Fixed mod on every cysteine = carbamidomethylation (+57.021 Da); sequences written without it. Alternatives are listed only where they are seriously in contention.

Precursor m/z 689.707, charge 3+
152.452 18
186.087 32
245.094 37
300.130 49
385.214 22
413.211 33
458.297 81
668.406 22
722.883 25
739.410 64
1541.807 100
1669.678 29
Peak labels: 458.297 (y4+), 722.883 (y13++), 1541.807 (y14+), 186.087 (b2+), 300.130 (b3+), 413.211 (b4+), 245.094 (int. PM[Oxidation])
Putative peptide: ANNLIPM[Oxidation]LSAGFHNIPLTK
Estimated confidence: 90%
Elemental formula: C93H151N25O26S | Share of listed intensity explained: 70% | Backbone bonds with an ion: 6 of 18 | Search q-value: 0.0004 | From protein: Probable malate:quinone oxidoreductase (mqo, A5FGX2) | Taxon: Flavobacterium johnsoniae | Observed mass: 2066.099 Da | Order taken from the database: A1-N2, M7-I15, P16-K19

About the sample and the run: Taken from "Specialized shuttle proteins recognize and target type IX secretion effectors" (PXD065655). The sample is from Flavobacterium johnsoniae. Cleaved with trypsin. Instrument of acquisition: Q Exactive Plus. These are deconvoluted peaks, so an ion of higher charge, the precursor included, can appear at its 1+ m/z.